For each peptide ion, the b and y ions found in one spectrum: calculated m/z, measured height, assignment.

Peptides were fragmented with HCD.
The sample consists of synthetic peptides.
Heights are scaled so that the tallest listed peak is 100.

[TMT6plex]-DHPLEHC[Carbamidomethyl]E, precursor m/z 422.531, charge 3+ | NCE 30
> 148.060/52.98 (y_1)
> 241.632/27.00 (b_2(2+))
> 308.091/37.99 (y_2)
> 345.197/54.98 (b_1)
> 346.700/6.00 (b_4(2+))
> 392.668/97.02 (y_6(2+))
> 411.221/29.00 (b_5(2+))
> 445.150/14.00 (y_3)
> 479.751/36.01 (b_6(2+))
> 482.256/100.00 (b_2)
> 559.766/20.00 (b_7(2+))
> 574.193/11.00 (y_4)
> 687.277/18.01 (y_5)
> 692.393/9.00 (b_4)
> 784.329/15.00 (y_6)
> 821.435/28.00 (b_5)

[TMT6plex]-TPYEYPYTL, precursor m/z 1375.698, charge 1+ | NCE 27
> 331.218/24.00 (b_1)
> 493.266/13.00 (y_4)
> 591.334/11.00 (b_3)
> 656.329/7.00 (y_5)
> 720.377/58.98 (b_4)
> 785.372/2.00 (y_6)
> 883.440/100.00 (b_5)
> 980.493/4.00 (b_6)
> 1045.488/22.00 (y_8)
> 1143.556/11.00 (b_7)
> 1244.604/13.00 (b_8)

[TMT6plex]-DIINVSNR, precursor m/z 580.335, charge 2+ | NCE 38
> 175.119/62.99 (y_1)
> 289.162/7.00 (y_2)
> 345.197/75.00 (b_1)
> 376.194/7.00 (y_3)
> 458.281/62.01 (b_2)
> 475.262/8.00 (y_4)
> 571.365/56.01 (b_3)
> 589.305/23.00 (y_5)
> 685.408/100.00 (b_4)
> 702.389/32.01 (y_6)
> 784.477/33.01 (b_5)
> 815.473/66.02 (y_7)
> 871.509/17.00 (b_6)

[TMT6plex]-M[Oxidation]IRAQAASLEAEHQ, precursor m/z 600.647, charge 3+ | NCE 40
> 147.076/54.98 (y_1)
> 284.135/100.00 (y_2)
> 323.699/3.00 (b_3(2+))
> 359.218/3.00 (b_4(2+))
> 377.206/5.00 (b_1)
> 413.178/6.00 (y_3)
> 423.247/2.00 (b_5(2+))
> 458.765/4.00 (b_6(2+))
> 484.215/9.00 (y_4)
> 490.290/3.00 (b_2)
> 494.284/9.00 (b_7(2+))
> 537.800/39.99 (b_8(2+))
> 594.342/29.00 (b_9(2+))
> 613.258/3.00 (y_5)
> 658.863/89.99 (b_10(2+))
> 694.382/30.00 (b_11(2+))
> 758.903/10.00 (b_12(2+))
> 884.411/3.00 (y_8)
> 1074.593/5.00 (b_8)
> 1316.719/3.00 (b_10)

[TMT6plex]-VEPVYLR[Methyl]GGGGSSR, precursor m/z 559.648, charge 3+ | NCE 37
> 136.073/48.00 (Imm-Y)
> 175.119/46.00 (y_1)
> 262.151/3.00 (y_2)
> 329.239/26.00 (b_1)
> 349.183/2.00 (y_3)
> 406.204/2.00 (y_4)
> 430.738/5.00 (y_9(2+))
> 458.281/66.99 (b_2)
> 463.226/7.00 (y_5)
> 512.270/4.00 (y_10(2+))
> 520.247/15.00 (y_6)
> 550.837/7.00 (b_7(2+))
> 555.334/14.00 (b_3)
> 561.804/2.00 (y_11(2+))
> 577.269/100.00 (y_7)
> 610.331/85.99 (y_12(2+))
> 636.369/4.00 (b_10(2+))
> 654.402/66.02 (b_4)
> 664.880/17.00 (b_11(2+))
> 674.852/35.01 (y_13(2+))
> 708.396/27.00 (b_12(2+))
> 751.912/36.01 (b_13(2+))
> 817.466/47.00 (b_5)
> 930.550/11.00 (b_6)

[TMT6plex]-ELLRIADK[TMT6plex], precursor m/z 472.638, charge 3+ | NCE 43
> 359.213/58.98 (b_1)
> 371.245/35.01 (b_4(2+))
> 376.276/79.98 (y_1)
> 416.266/4.00 (y_5(2+))
> 427.787/4.00 (b_5(2+))
> 463.305/6.00 (b_6(2+))
> 472.297/100.00 (b_2)
> 472.808/8.00 (y_6(2+))
> 491.303/40.99 (y_2)
> 520.819/41.99 (b_7(2+))
> 529.350/18.01 (y_7(2+))
> 562.340/56.01 (y_3)
> 585.381/30.00 (b_3)
> 675.424/23.00 (y_4)
> 741.482/2.00 (b_4)
> 1040.630/2.00 (b_7)

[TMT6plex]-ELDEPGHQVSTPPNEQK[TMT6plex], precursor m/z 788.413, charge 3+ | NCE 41
> 359.213/24.00 (b_1)
> 376.276/32.01 (y_1)
> 422.740/14.00 (y_5(2+))
> 471.266/28.00 (y_6(2+))
> 472.297/15.00 (b_2)
> 504.253/36.01 (b_7(2+))
> 504.334/26.00 (y_2)
> 568.283/33.01 (b_8(2+))
> 587.324/100.00 (b_3)
> 617.817/4.00 (b_9(2+))
> 633.377/21.00 (y_3)
> 716.366/85.99 (b_4)
> 747.420/18.01 (y_4)
> 813.419/13.00 (b_5)
> 844.473/39.99 (y_5)
> 870.441/83.98 (b_6)
> 941.525/54.98 (y_6)
> 1007.500/12.00 (b_7)
> 1042.573/4.00 (y_7)
> 1129.605/5.00 (y_8)

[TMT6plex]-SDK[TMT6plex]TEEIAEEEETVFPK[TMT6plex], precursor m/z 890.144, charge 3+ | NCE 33
> 237.168/4.00 (y_2(2+))
> 310.702/3.00 (y_3(2+))
> 317.202/2.00 (b_1)
> 376.276/17.00 (y_1)
> 395.247/2.00 (b_3(2+))
> 432.229/8.00 (b_2)
> 445.771/2.00 (b_4(2+))
> 473.328/100.00 (y_2)
> 510.292/7.00 (b_5(2+))
> 574.814/28.00 (b_6(2+))
> 620.397/50.98 (y_3)
> 631.356/27.00 (b_7(2+))
> 666.874/28.00 (b_8(2+))
> 719.465/16.00 (y_4)
> 731.396/33.01 (b_9(2+))
> 795.917/33.01 (b_10(2+))
> 820.513/16.00 (y_5)
> 860.438/36.01 (b_11(2+))
> 924.959/39.99 (b_12(2+))
> 949.556/8.00 (y_6)
> 975.483/27.00 (b_13(2+))
> 1025.017/12.00 (b_14(2+))
> 1078.598/5.00 (y_7)
> 1098.552/7.00 (b_15(2+))
> 1119.101/2.00 (y_15(2+))
> 1148.620/3.00 (b_6)
> 1207.641/3.00 (y_8)
> 1261.704/2.00 (b_7)
> 1332.741/1.00 (b_8)
> 1336.683/2.00 (y_9)
> 1407.720/1.00 (y_10)
> 1461.784/2.00 (b_9)